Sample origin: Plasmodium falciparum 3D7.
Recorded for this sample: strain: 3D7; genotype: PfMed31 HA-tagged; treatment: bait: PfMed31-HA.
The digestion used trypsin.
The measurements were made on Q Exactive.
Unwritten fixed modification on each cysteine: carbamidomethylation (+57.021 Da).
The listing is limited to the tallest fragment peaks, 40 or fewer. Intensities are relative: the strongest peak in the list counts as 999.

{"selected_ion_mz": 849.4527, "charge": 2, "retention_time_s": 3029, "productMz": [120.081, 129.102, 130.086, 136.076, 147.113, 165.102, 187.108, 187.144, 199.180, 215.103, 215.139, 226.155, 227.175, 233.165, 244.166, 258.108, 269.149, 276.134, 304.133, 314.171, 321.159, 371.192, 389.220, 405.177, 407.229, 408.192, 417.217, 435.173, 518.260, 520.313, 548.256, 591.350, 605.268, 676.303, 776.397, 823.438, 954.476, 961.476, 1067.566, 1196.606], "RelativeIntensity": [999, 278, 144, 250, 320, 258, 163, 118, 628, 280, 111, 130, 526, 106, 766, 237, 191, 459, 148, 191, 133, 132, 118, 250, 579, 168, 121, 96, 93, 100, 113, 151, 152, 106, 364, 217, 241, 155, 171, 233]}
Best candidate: LLFQELMTMAIYPK, very strong
PTMs: none; Formula: C80H128N16O20S2; Mass error: -1.4 ppm; Share of listed intensity explained: 74%; Cleavages seen: 10 of 13; Species: Plasmodium falciparum; Measured neutral mass: 1696.891 Da; Residues whose order the peaks leave open: F3-Q4, T8-M9
Assignments:
m/z 120.081: F immonium
m/z 129.102: y1-H2O
m/z 130.086: y1-NH3
m/z 136.076: Y immonium
m/z 147.113: y1
m/z 199.180: a2
m/z 226.155: y2-H2O
m/z 227.175: b2
m/z 244.166: y2
m/z 258.108: int QE
m/z 276.134: int FQ
m/z 304.133: int TMA
m/z 371.192: int QEL
m/z 389.220: y3-H2O
m/z 405.177: int FQE
m/z 407.229: y3
m/z 417.217: int TMAI
m/z 435.173: int MTMA
m/z 518.260: int LFQE
m/z 520.313: y4
m/z 591.350: y5
m/z 823.438: y7
m/z 954.476: y8
m/z 1067.566: y9
m/z 1196.606: y10